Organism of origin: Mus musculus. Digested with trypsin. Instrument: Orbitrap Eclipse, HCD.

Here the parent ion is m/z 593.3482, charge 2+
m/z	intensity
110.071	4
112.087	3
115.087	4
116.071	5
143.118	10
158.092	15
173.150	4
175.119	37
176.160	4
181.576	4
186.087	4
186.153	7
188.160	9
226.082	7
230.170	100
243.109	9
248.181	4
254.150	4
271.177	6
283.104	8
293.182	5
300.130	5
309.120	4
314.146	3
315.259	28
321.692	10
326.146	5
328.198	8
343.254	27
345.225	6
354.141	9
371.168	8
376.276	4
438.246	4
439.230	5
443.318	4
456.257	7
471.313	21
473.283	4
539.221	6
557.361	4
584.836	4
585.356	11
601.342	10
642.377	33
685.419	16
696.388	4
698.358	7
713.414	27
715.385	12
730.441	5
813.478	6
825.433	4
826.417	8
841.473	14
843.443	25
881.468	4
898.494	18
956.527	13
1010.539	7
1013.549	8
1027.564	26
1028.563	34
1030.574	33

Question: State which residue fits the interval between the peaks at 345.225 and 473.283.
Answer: A gap of 128.058 fits glutamine (Q), residue mass 128.059.

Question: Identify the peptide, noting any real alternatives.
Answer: [TMT6plex]-IQNGAQGIR (confidence 99%)

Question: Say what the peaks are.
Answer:
112.087 → immonium R-NH3
158.092 → y1-NH3
175.119 → y1
186.087 → int QG
230.170 → whole tag
243.109 → int QN
271.177 → y2-NH3
300.130 → int QNG
314.146 → int GAQG
315.259 → a1
328.198 → y3-NH3
343.254 → b1
345.225 → y3
371.168 → int QNGA
443.318 → a2
456.257 → y4-NH3
471.313 → b2
473.283 → y4
557.361 → a3
584.836 → parent-NH3++
585.356 → b3
601.342 → y6
642.377 → b4
685.419 → a5
696.388 → b5-NH3
698.358 → y7-NH3
713.414 → b5
715.385 → y7
813.478 → a6
826.417 → y8-NH3
841.473 → b6
843.443 → y8
881.468 → b7-NH3
898.494 → b7

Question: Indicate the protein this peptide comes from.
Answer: Heterogeneous nuclear ribonucleoprotein H (Hnrnph1, O35737), residues 36 to 44.

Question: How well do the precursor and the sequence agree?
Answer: m/z calculated: 593.3487. Resulting error: -0.9 ppm.

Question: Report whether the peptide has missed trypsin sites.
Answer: No missed cleavages.